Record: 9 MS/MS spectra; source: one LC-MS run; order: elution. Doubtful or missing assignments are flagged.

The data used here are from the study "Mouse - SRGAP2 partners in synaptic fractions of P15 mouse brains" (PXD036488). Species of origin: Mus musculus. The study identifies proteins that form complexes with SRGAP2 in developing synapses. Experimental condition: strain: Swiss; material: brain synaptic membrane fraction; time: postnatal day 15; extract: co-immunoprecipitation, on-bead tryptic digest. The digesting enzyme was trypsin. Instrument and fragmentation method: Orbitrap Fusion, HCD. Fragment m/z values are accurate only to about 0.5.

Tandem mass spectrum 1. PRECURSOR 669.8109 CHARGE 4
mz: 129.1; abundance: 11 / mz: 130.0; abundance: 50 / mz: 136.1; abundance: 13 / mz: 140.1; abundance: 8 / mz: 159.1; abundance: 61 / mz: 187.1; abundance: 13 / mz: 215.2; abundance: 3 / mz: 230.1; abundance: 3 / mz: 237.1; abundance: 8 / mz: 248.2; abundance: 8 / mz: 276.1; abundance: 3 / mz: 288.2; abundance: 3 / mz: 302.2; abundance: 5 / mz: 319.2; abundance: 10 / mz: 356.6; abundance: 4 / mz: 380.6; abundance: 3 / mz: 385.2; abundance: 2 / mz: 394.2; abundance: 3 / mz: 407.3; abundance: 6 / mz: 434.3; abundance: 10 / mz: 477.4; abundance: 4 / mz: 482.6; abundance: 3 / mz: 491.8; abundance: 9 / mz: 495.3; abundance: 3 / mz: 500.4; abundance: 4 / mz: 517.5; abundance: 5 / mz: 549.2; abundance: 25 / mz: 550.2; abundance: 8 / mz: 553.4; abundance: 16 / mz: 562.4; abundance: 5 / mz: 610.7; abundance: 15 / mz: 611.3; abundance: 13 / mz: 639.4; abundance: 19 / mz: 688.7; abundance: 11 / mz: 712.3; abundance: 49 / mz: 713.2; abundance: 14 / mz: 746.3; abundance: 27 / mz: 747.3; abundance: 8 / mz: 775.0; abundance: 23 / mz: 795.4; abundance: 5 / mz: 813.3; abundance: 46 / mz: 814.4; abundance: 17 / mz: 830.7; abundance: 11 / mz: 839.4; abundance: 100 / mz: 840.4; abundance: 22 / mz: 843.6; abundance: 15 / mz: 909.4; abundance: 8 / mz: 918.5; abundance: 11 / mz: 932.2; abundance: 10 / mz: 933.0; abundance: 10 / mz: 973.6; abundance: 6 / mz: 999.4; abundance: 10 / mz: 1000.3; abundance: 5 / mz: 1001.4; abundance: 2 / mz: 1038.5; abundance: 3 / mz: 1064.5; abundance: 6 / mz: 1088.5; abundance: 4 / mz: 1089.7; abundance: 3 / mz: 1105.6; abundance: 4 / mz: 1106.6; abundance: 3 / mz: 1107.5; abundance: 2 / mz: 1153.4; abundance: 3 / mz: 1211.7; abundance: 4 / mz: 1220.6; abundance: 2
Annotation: none
Proposed peptides: no reliable match

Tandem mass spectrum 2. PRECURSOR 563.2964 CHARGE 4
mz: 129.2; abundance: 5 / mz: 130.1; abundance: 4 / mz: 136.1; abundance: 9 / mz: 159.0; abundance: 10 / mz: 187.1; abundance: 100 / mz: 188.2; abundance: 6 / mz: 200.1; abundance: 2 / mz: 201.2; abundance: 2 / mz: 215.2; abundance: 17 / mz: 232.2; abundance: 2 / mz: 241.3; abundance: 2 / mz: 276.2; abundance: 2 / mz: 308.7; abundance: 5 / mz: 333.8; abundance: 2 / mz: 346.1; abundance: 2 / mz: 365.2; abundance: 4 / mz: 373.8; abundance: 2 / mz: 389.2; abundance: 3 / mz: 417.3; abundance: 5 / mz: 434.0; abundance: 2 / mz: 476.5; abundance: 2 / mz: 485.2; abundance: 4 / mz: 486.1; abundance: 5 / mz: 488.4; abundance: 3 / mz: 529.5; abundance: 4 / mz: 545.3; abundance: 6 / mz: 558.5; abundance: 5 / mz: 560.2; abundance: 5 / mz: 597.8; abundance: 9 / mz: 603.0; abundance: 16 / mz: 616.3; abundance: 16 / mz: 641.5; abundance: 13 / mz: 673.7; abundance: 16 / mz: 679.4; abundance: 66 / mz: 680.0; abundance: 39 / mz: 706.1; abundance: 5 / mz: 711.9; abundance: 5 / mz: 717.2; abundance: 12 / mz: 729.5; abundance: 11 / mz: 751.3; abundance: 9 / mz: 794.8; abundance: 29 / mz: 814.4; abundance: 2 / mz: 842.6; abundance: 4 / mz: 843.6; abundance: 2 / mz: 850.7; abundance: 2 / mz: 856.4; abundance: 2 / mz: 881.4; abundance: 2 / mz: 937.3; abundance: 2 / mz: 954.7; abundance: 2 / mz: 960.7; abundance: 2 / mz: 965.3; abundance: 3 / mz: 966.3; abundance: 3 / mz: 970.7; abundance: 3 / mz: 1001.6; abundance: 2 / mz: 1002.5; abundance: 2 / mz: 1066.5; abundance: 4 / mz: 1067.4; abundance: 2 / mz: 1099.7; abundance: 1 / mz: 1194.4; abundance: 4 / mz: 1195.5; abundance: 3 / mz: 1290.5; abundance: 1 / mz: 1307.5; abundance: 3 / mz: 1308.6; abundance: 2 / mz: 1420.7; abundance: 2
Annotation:
- y1-H2O+, 129.2
- y2+, 276.2
- y4-NH3+, 417.3
- y10++, 597.8
- y11+, 1307.5
- y11+ isotope, 1308.6
- y12+, 1420.7
Proposed peptides: {"EFKHLSSLIAHQRMHTGEK selected as M+1": "very weak, 20%", "WHSM(ox)LANEKAPIKGIGQPEK": "very weak, 10%", "something unlisted": "moderate, 70%"}
More than one peptide fits the precursor and some of the fragments.

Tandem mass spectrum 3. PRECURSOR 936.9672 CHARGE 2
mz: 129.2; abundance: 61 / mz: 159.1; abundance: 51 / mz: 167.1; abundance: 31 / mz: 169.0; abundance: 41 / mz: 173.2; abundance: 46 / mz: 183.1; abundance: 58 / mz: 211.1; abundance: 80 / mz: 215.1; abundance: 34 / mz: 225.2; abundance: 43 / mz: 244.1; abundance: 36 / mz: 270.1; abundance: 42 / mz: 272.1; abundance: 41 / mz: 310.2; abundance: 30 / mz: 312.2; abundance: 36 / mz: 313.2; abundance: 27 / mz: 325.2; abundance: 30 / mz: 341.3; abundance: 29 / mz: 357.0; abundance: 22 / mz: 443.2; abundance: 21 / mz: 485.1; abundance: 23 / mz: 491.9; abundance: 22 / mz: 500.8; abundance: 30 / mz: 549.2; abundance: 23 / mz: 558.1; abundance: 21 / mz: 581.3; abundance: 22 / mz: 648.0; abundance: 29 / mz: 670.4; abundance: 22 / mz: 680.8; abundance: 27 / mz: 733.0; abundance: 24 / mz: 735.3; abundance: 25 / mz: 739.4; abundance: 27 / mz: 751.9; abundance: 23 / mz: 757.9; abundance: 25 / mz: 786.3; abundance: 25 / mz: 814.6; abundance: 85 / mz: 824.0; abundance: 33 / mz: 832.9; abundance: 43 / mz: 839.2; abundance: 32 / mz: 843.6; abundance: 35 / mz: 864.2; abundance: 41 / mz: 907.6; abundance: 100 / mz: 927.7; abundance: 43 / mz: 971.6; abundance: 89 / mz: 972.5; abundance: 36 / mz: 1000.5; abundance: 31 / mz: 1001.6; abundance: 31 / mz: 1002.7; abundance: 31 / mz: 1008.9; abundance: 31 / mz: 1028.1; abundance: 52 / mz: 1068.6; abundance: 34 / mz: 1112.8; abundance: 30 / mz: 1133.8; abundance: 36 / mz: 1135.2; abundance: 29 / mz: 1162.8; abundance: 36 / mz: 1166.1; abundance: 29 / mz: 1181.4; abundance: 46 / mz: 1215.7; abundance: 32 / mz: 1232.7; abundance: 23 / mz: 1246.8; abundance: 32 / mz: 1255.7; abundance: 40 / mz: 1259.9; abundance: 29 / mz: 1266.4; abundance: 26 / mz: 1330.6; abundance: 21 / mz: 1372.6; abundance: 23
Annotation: none
Proposed peptides: no reliable match

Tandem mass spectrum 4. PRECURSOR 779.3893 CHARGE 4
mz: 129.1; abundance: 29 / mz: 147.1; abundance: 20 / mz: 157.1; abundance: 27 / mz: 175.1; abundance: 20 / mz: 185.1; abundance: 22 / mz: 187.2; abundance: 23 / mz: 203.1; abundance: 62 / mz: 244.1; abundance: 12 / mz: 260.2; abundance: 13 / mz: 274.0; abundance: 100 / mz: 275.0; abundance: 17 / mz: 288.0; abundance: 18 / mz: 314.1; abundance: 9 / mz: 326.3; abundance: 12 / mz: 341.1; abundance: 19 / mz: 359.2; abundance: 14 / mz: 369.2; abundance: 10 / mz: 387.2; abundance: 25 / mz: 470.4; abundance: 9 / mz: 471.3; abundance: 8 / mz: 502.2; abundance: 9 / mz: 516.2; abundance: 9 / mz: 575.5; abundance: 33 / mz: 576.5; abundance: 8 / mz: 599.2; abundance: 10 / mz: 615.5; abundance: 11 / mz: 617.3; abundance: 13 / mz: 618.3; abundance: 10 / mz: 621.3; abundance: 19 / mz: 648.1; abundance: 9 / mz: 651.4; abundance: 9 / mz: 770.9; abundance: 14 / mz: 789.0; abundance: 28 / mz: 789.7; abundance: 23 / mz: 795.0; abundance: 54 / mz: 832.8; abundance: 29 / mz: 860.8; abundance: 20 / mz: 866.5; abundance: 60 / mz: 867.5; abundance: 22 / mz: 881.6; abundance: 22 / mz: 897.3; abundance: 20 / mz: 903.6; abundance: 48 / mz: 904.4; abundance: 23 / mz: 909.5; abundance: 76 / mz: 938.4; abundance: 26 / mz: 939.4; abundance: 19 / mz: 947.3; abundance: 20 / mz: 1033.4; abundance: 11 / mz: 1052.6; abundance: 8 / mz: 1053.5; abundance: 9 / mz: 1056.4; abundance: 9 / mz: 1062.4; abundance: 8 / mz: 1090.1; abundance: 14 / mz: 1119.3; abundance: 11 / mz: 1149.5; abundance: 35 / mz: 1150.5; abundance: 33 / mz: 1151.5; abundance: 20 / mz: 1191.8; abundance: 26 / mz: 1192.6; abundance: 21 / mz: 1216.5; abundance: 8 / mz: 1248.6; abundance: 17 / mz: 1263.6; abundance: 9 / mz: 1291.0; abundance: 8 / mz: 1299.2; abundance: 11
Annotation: none
Proposed peptides: unidentified

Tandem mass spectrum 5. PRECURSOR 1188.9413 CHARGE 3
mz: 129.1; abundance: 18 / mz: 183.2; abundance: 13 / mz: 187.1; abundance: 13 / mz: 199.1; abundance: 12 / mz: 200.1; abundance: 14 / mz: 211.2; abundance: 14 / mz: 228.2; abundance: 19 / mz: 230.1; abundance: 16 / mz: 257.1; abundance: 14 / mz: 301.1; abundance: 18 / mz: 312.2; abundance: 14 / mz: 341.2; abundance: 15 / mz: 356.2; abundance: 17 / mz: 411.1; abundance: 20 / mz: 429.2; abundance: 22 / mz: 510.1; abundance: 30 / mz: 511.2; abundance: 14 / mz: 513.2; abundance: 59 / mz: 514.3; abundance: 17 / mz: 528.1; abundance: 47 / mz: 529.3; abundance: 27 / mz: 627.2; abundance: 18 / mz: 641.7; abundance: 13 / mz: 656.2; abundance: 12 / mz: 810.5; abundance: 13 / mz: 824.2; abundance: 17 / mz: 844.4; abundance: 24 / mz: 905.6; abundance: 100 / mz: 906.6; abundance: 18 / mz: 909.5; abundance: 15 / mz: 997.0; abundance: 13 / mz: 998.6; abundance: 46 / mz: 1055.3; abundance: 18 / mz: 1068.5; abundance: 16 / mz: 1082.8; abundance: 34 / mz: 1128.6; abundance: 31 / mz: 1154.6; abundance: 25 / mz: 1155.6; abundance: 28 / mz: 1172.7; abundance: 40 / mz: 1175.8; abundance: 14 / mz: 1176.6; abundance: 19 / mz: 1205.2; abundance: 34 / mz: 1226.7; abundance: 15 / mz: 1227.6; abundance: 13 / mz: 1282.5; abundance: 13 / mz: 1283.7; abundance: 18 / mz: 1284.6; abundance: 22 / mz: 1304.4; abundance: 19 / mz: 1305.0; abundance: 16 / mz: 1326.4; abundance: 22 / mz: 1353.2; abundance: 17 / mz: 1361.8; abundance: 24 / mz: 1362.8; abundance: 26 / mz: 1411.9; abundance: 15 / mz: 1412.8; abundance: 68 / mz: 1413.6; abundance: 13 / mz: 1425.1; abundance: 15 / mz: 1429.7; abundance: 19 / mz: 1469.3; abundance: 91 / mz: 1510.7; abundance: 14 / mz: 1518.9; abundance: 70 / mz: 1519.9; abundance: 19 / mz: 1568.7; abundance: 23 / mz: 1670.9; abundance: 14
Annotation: none
Proposed peptides: no confident match

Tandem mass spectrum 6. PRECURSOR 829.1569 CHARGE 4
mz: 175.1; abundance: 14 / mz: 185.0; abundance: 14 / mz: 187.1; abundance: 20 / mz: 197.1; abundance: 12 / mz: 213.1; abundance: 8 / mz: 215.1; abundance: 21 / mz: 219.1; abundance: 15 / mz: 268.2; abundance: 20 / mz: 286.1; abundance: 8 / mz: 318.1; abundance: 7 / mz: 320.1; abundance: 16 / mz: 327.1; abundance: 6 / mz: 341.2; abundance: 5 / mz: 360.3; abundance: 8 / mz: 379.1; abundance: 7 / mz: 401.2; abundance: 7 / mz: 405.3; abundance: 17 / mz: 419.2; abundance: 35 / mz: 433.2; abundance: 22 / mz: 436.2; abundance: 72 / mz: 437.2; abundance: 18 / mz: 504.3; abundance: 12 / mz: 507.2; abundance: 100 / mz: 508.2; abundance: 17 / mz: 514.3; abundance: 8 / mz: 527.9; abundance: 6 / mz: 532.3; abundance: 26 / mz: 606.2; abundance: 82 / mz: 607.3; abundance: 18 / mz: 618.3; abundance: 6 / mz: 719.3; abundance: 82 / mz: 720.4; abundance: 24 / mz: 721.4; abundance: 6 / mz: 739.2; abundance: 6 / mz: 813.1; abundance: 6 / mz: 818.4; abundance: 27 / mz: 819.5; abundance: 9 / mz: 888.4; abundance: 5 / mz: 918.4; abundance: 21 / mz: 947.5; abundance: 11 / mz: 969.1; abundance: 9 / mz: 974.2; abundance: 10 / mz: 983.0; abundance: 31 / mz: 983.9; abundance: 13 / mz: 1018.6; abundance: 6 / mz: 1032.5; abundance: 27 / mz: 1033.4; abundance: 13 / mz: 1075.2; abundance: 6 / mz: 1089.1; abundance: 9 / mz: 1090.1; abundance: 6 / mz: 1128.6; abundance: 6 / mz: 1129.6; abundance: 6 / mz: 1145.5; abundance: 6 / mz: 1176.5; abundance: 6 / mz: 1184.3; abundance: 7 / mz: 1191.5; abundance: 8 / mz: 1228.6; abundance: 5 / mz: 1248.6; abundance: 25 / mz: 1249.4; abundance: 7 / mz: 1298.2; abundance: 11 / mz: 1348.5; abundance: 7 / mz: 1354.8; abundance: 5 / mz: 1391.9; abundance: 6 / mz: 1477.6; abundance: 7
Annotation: none
Proposed peptides: no reliable match

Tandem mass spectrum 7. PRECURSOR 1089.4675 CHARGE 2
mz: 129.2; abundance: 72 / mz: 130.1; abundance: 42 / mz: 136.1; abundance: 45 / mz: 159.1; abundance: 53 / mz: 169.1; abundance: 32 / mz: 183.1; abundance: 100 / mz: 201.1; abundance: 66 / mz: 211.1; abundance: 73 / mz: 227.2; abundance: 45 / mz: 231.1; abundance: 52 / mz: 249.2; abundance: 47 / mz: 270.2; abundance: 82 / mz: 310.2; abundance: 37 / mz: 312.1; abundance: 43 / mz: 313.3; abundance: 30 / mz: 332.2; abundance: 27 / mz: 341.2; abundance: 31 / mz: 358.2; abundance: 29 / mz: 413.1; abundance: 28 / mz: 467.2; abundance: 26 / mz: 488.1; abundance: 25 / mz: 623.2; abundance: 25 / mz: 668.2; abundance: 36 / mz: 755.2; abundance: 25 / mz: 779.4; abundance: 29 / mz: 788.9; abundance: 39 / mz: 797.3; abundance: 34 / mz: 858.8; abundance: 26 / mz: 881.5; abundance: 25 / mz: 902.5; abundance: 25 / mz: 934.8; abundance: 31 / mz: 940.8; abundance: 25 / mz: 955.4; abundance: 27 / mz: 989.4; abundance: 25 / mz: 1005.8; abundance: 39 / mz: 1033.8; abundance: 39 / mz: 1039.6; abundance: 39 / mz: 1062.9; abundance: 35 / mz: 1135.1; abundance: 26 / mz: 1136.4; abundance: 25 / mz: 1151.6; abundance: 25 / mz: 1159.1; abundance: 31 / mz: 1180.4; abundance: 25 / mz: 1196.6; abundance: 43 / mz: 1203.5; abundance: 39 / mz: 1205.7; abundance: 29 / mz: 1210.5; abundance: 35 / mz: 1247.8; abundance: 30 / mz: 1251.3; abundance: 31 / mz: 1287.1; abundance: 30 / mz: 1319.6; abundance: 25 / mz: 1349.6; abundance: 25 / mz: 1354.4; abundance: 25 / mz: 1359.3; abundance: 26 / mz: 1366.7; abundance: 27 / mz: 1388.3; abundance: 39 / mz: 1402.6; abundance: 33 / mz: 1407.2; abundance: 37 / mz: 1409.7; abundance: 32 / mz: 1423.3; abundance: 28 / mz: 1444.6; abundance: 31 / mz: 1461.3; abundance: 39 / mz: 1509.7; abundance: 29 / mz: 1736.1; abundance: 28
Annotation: none
Proposed peptides: no peptide assigned

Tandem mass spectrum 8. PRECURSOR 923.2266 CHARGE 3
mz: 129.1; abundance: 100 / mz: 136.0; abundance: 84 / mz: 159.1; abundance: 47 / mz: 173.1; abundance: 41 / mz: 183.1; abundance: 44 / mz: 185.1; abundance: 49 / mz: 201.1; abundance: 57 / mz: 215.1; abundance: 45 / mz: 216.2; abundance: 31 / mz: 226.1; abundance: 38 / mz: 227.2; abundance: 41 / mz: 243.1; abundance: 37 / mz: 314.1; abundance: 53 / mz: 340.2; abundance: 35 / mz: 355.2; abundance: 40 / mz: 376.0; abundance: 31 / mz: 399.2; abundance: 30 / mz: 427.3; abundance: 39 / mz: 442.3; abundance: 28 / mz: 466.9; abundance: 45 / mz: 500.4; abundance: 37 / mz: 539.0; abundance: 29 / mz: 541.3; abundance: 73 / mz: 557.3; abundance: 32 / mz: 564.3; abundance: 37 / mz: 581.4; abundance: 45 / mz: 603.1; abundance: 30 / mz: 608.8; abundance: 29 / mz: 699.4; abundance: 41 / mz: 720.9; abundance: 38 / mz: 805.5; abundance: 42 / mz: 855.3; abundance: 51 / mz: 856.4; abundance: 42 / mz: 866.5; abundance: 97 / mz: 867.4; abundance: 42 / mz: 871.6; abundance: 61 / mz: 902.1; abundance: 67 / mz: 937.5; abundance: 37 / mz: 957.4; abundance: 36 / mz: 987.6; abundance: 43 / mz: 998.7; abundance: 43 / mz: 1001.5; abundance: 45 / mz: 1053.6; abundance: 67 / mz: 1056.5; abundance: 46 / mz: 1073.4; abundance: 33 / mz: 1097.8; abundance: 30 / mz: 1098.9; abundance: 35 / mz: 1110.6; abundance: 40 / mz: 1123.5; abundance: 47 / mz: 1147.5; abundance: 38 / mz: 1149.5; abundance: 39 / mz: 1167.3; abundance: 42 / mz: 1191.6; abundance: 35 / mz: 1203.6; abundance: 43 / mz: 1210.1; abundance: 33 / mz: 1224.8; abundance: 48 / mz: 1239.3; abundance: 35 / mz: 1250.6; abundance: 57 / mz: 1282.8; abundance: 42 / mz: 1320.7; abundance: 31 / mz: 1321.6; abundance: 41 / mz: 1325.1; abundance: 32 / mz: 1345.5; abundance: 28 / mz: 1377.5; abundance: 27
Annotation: none
Proposed peptides: unknown

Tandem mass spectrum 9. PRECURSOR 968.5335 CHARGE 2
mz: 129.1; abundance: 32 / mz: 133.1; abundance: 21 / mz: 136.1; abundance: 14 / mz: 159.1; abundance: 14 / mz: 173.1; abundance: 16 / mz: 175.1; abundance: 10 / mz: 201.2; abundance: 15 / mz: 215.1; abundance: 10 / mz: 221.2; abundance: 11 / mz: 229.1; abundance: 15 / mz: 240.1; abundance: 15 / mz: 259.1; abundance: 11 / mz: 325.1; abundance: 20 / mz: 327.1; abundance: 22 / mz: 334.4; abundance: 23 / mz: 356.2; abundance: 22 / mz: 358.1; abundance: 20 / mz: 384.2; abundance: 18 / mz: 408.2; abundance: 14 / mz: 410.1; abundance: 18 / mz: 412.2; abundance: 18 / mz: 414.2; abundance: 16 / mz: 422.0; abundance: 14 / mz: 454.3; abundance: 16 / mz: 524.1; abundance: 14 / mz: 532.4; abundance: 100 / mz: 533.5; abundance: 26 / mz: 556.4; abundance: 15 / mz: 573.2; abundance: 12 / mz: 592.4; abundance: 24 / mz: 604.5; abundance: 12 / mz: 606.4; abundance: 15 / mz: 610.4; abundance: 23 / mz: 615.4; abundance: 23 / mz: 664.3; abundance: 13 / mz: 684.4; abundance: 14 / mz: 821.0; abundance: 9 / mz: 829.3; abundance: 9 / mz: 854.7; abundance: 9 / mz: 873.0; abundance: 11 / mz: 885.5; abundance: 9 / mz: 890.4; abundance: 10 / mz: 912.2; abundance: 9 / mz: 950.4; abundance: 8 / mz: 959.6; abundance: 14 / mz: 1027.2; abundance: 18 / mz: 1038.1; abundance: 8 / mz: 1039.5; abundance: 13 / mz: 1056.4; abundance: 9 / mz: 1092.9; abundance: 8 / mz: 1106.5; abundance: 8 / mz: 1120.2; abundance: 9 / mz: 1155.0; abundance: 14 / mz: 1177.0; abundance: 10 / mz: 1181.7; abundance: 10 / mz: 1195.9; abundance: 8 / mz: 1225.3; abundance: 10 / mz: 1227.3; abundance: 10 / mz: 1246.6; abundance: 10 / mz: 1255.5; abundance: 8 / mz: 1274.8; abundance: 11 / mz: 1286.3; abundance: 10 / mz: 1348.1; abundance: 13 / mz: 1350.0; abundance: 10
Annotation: none
Proposed peptides: no confident match